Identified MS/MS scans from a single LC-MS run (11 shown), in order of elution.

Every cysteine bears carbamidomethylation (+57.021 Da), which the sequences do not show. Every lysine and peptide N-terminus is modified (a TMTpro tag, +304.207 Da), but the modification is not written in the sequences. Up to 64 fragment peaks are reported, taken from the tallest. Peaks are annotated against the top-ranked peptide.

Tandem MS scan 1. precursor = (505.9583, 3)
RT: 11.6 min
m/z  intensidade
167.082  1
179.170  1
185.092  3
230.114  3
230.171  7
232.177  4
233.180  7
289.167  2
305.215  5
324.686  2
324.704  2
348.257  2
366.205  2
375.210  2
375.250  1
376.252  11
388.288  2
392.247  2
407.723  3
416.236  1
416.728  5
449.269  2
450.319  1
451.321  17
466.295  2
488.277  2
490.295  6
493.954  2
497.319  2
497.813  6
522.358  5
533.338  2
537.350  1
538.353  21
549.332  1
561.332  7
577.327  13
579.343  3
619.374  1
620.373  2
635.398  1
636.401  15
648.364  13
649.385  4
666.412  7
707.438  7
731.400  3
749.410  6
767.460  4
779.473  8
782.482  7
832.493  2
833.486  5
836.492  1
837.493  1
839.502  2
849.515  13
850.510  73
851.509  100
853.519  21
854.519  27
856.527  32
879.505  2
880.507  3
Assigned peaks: y1 +K = 451.321, y2 +S = 538.353, y3 +Q = 666.412, y4 +T = 767.460, b1 +S = 392.247, b2 +G = 449.269, b3 +Q = 577.327, b4 +A = 648.364, b5 +T = 749.410, y3-NH3 = 649.385, y3-H2O^2 = 324.704, b5-H2O = 731.400, a3 = 549.332, a4 = 620.373, intact tag = 305.215
Rank 1: SGQATTQSK
Match confidence: near certain
Protein: E3 ubiquitin-protein ligase UBR4 (Ubr4, A2AN08)
Location: 3353-3361

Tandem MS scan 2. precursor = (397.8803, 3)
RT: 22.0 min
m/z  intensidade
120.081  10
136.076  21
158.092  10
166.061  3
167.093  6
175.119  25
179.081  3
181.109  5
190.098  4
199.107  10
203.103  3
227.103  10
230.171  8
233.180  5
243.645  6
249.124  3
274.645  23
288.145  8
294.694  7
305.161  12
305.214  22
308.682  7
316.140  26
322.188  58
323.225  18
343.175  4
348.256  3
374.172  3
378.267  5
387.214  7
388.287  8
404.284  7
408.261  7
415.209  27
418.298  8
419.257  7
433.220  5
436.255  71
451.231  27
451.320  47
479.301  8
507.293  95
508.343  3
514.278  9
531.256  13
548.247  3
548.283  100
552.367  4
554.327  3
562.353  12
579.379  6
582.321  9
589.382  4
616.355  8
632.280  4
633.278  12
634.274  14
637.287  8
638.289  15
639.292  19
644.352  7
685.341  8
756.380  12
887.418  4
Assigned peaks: y1 +R = 175.119, y2 +F = 322.188, y3 +E = 451.231, y4 +P = 548.283, y4^2 = 274.645, y5 +H = 685.341, y5^2 = 343.175, y6 +A = 756.380, b1 +M = 436.255, b2 +A = 507.293, b3 +H = 644.352, y1-NH3 = 158.092, y2-NH3 = 305.161, y3-H2O = 433.220, y4-NH3 = 531.256, a1 = 408.261, a2 = 479.301, a3 = 616.355, internal PE-CO = 199.107, internal PE = 227.103, internal PEF = 374.172, F immonium = 120.081, intact tag = 305.214
Rank 1: MAHPEFR
Match confidence: near certain
Protein: Plasma membrane calcium-transporting ATPase 2 (Atp2b2, Q9R0K7)
Location: 1123-1129

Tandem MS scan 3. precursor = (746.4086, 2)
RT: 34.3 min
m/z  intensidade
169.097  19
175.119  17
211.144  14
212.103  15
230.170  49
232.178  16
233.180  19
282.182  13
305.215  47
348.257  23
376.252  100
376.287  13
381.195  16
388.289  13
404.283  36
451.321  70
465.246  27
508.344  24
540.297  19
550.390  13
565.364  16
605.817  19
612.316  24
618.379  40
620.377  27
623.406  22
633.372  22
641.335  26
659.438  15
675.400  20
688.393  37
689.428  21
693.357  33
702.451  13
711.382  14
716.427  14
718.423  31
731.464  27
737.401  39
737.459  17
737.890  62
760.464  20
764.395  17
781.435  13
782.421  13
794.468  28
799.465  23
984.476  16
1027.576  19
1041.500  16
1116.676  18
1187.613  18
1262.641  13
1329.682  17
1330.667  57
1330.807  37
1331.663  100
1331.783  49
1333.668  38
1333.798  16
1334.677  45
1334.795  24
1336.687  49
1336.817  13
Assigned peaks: y1 +K = 451.321, y2 +N = 565.364, y4 +AY = 799.465, y6 +LD = 1027.576, b1 +C = 465.246, b3 +LD = 693.357, b4 +A = 764.395, b6 +YN = 1041.500, precursor-H2O^2 = 737.401, intact tag = 305.215
Rank 1: CLDAYNK
Match confidence: very likely
Protein: Protein NipSnap homolog 2 (Nipsnap2, O55126)
Location: 80-86

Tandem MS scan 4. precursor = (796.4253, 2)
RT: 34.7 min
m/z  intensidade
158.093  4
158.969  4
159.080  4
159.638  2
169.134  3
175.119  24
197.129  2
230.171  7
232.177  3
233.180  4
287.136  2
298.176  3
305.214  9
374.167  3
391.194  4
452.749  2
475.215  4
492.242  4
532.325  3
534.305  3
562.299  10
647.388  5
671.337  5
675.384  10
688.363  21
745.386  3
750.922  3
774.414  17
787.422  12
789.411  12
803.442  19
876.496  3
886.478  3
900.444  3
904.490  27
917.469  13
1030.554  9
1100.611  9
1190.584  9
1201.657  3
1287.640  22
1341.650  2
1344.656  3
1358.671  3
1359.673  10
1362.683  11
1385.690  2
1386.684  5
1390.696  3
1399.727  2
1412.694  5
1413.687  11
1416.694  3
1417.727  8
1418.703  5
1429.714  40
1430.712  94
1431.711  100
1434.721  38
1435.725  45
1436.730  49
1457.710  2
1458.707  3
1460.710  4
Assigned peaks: y1 +R = 175.119, y3 +SE = 391.194, y4 +T = 492.242, y6 +PV = 688.363, y7 +T = 789.411, y8 +Q = 917.469, y9 +L = 1030.554, y10 +C = 1190.584, b2 +PC = 562.299, b3 +L = 675.384, b4 +Q = 803.442, b5 +T = 904.490, b7 +PV = 1100.611, b8 +T = 1201.657, b10 +SE = 1417.727, y1-NH3 = 158.093, y2-NH3 = 287.136, y3-NH3 = 374.167, y4-NH3 = 475.215, y6-NH3 = 671.337, y8-NH3 = 900.444, b5-H2O = 886.478, b10-H2O = 1399.727, a2 = 534.305, a3 = 647.388, a5 = 876.496, precursor-H2O^2 = 787.422, internal TPV = 298.176, intact tag = 305.214
Rank 1: PCLQTPVTSER
Match confidence: near certain
Protein: Ankyrin-2 (Ank2, Q8C8R3)
Location: 3752-3762

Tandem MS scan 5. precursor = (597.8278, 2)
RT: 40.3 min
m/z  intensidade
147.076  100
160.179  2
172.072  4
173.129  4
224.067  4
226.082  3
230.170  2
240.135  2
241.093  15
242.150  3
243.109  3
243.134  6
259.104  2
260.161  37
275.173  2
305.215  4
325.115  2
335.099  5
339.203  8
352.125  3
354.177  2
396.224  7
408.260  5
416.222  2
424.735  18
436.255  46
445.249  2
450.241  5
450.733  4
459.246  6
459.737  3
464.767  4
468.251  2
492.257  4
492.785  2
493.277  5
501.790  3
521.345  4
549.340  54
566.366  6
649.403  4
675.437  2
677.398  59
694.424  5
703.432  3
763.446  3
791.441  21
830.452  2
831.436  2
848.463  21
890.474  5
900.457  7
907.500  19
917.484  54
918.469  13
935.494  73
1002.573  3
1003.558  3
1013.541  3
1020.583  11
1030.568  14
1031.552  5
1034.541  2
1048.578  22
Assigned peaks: y1 +Q = 147.076, y2 +L = 260.161, b1 +M = 436.255, b2 +L = 549.340, b3 +Q = 677.398, b4 +N = 791.441, b5 +G = 848.463, b6 +S = 935.494, b7 +L = 1048.578, y2-H2O = 242.150, y2-NH3 = 243.134, b5-H2O = 830.452, b5-NH3 = 831.436, b6-H2O = 917.484, b6-NH3 = 918.469, b7-H2O = 1030.568, b7-NH3 = 1031.552, a1 = 408.260, a2 = 521.345, a3 = 649.403, a4 = 763.446, a6 = 907.500, a7 = 1020.583, internal NG = 172.072, internal NGS-H2O = 241.093, internal QN = 243.109, internal NGS = 259.104, intact tag = 305.215
Rank 1: MLQNGSLQ
Match confidence: near certain
Protein: Cysteine--tRNA ligase, cytoplasmic (Cars1, Q9ER72)
Location: 824-831

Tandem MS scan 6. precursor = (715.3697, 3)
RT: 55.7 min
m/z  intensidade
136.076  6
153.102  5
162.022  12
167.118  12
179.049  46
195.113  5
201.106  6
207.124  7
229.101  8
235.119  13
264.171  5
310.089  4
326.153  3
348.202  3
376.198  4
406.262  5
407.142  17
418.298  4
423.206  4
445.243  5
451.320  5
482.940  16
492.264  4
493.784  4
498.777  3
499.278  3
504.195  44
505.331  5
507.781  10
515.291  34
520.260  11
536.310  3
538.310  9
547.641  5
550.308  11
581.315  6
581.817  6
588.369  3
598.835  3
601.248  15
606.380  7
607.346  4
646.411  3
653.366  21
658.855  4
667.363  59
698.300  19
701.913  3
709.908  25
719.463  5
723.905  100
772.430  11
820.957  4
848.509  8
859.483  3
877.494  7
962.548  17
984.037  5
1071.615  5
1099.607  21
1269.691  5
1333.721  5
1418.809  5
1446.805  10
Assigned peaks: y1 +C = 179.049, y2 +M = 310.089, y3 +P = 407.142, y4 +P = 504.195, y5 +P = 601.248, y6 +P = 698.300, b1 +T = 406.262, b2 +V = 505.331, b3 +T = 606.380, b4 +I = 719.463, b5 +E = 848.509, b6 +N = 962.548, b7 +H = 1099.607, b7^2 = 550.308, b8^2 +P = 598.835, b9 +H = 1333.721, b9^2 = 667.363, b10 +L = 1446.805, b10^2 = 723.905, b11^2 +P = 772.430, b12^2 +P = 820.957, b3-H2O = 588.369, b9-NH3^2 = 658.855, a7 = 1071.615, a10 = 1418.809, internal PP-CO = 167.118, internal PP = 195.113, internal PM-CO = 201.106, internal HP-CO = 207.124, internal PM = 229.101, internal HP = 235.119, internal PPM = 326.153, internal PHL = 348.202, internal PPPM = 423.206, internal PPPPM = 520.260
Rank 1: TVTIENHPHLPPPPMC
Match confidence: near certain
Protein: Ubiquitin-like-conjugating enzyme ATG3 (Atg3, Q9CPX6)
Location: 244-259

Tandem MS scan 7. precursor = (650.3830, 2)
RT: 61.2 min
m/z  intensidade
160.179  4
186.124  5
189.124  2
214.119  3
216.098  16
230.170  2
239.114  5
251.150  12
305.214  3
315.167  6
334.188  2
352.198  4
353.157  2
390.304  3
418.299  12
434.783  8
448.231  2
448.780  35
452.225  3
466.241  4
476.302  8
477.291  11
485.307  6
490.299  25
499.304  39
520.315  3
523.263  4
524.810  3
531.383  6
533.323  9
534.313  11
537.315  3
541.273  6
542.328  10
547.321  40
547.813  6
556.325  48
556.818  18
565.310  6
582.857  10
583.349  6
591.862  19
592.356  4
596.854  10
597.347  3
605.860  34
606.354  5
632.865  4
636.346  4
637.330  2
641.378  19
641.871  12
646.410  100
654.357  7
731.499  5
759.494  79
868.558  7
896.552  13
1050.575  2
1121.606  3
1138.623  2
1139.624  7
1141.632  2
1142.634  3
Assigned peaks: y2 +VA = 189.124, y5 +HTN = 541.273, y6 +L = 654.357, b1 +L = 418.299, b2 +I = 531.383, b3 +D = 646.410, b4 +L = 759.494, b5 +H = 896.552, b5^2 = 448.780, b6^2 +T = 499.304, b7^2 +N = 556.325, b8^2 +V = 605.860, y5-H2O = 523.263, y6-H2O = 636.346, y6-NH3 = 637.330, b6-H2O^2 = 490.299, b7-H2O^2 = 547.321, b7-NH3^2 = 547.813, b8-H2O^2 = 596.854, b8-NH3^2 = 597.347, a1 = 390.304, a4 = 731.499, a5 = 868.558, precursor-H2O^2 = 641.378, precursor-NH3^2 = 641.871, internal NV-CO = 186.124, internal NV = 214.119, internal TN = 216.098, internal HT = 239.114, internal LH = 251.150, internal TNV = 315.167, internal LHT-H2O = 334.188, internal LHT = 352.198, internal HTN = 353.157, internal HTNV = 452.225, internal LHTN = 466.241, intact tag = 305.214
Rank 1: LIDLHTNVA
Match confidence: near certain
Protein: Sec1 family domain-containing protein 1 (Scfd1, Q8BRF7)
Location: 395-403

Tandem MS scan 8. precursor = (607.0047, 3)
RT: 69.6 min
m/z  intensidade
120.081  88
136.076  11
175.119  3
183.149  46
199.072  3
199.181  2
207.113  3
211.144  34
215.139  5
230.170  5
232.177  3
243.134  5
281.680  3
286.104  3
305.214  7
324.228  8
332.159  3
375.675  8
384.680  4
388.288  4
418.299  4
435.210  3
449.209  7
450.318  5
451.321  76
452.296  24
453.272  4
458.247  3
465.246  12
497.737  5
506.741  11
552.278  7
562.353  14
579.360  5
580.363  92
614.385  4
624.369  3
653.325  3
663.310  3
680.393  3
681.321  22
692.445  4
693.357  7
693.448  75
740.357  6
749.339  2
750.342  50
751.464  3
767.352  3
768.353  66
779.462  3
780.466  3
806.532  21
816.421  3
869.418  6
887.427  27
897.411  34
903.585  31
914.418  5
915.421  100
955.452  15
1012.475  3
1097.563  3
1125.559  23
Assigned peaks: y1 +K = 451.321, y2 +E = 580.363, y3 +L = 693.448, y4 +L = 806.532, y5 +P = 903.585, y5^2 = 452.296, b1 +C = 465.246, b2 +S = 552.278, b3 +E = 681.321, b4 +S = 768.353, b5 +F = 915.421, b6 +P = 1012.475, b7 +L = 1125.559, y2-H2O = 562.353, y2-H2O^2 = 281.680, b3-H2O = 663.310, b4-H2O = 750.342, b5-H2O = 897.411, a3 = 653.325, a4 = 740.357, a5 = 887.427, a7 = 1097.563, internal PL-CO = 183.149, internal PL = 211.144, internal LE-CO = 215.139, internal LE = 243.134, internal PLL = 324.228, internal SFP = 332.159, internal PLLE = 453.272, F immonium = 120.081, intact tag = 305.214
Rank 1: CSESFPLLEK as its M+1 isotope
Match confidence: near certain
Protein: Serine/threonine-protein kinase DCLK2 (Dclk2, Q6PGN3)
Location: 383-392

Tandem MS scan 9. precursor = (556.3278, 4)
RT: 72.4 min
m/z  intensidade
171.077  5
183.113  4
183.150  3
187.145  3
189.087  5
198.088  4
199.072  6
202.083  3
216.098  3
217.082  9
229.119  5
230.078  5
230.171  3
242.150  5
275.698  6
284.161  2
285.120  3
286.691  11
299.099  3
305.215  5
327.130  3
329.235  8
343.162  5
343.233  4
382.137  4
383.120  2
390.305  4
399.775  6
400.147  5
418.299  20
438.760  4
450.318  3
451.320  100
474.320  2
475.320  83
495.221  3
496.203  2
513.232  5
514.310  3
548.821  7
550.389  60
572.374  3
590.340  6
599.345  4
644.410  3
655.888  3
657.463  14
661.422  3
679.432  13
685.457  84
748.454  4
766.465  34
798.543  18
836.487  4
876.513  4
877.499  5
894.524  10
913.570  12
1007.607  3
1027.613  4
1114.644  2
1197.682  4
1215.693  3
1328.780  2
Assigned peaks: y1 +K = 451.320, y2 +V = 550.389, y2^2 = 275.698, y3 +E = 679.432, y4 +S = 766.465, y5 +Q = 894.524, y6 +L = 1007.607, b1 +I = 418.299, b2 +G = 475.320, b3 +P = 572.374, b4 +I = 685.457, b5 +L = 798.543, b6 +D = 913.570, b7 +N = 1027.613, b8 +S = 1114.644, b9 +T = 1215.693, b10 +L = 1328.780, y3-H2O = 661.422, y4-H2O = 748.454, y5-H2O = 876.513, y5-NH3 = 877.499, y5-H2O^2 = 438.760, b9-H2O = 1197.682, a1 = 390.305, a4 = 657.463, internal ST-H2O = 171.077, internal ST = 189.087, internal QS-H2O = 198.088, internal SE-H2O = 199.072, internal NS = 202.083, internal QS = 216.098, internal SE = 217.082, internal LD = 229.119, internal DN = 230.078, internal LQ = 242.150, internal LDN = 343.162, intact tag = 305.215
Rank 1: IGPILDNSTLQSEVK
Match confidence: near certain
Protein: Serine/threonine-protein phosphatase 2A 65 kDa regulatory subunit A alpha isoform (Ppp2r1a, Q76MZ3)
Location: 547-561

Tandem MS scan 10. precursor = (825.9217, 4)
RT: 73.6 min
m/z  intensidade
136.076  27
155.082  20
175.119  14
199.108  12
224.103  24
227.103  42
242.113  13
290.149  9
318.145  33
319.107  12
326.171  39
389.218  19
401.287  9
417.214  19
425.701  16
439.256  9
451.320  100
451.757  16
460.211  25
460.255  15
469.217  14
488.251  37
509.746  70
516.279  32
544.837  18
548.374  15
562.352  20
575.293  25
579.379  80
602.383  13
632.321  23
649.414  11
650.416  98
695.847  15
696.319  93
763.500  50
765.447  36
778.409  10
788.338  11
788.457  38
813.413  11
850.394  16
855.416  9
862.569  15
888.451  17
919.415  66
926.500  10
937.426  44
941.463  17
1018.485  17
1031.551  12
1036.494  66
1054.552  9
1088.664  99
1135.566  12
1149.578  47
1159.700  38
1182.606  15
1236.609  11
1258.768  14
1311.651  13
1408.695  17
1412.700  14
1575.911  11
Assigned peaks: y1 +R = 175.119, y3 +LI = 401.287, y7 = 941.463, y8 +L = 1054.552, y10 +GA = 1182.606, y11 +E = 1311.651, y12 +T = 1412.700, y21^2 = 1135.566, b3 +PSI = 602.383, b4 +Y = 765.447, b5^2 +H = 451.757, b6 +E = 1031.551, b6^2 = 516.279, b14^2 = 888.451, b12-H2O^2 = 778.409, Y immonium = 136.076
Rank 1: PSIYHEPSTIGSMALTEGALCQHDLIR
Match confidence: very likely
Protein: Hyccin 2 (Hycc2, Q8C729)
Location: 133-159

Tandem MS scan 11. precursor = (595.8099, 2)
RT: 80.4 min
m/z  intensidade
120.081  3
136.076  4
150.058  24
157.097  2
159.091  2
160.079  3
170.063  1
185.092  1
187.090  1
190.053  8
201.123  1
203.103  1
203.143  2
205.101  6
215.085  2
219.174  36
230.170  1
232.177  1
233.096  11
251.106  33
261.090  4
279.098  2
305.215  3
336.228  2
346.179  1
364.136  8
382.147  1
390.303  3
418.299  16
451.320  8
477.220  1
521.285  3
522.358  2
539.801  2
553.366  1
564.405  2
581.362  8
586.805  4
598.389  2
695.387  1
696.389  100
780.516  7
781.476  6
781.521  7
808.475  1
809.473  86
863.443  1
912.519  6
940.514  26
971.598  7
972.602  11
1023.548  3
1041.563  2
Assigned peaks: y1 +M = 150.058, y2 +T = 251.106, y3 +M = 382.147, b1 +L = 418.299, b2 +Y = 581.362, b3 +D = 696.389, b4 +L = 809.473, b5 +M = 940.514, b6 +T = 1041.563, y2-H2O = 233.096, y3-H2O = 364.136, y4-H2O = 477.220, b6-H2O = 1023.548, a1 = 390.303, a2 = 553.366, a4 = 781.476, a5 = 912.519, precursor-H2O^2 = 586.805, internal YD = 279.098, internal LMT = 346.179, Y immonium = 136.076, intact tag = 305.215
Rank 1: LYDLMTM
Match confidence: near certain
Protein: Protein OSCP1 (Oscp1, Q8BHW2)
Location: 90-96

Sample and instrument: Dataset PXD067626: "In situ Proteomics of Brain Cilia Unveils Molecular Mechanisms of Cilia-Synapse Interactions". The sample is from Mus musculus. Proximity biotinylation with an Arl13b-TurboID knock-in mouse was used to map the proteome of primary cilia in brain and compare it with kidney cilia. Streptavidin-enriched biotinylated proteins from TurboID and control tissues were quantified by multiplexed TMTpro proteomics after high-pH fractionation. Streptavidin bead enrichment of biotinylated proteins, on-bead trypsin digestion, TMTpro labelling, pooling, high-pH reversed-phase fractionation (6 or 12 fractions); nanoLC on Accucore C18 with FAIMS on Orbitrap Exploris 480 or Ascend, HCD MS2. The protein sample was treated with trypsin for digestion. The experiment used HCD for fragmentation.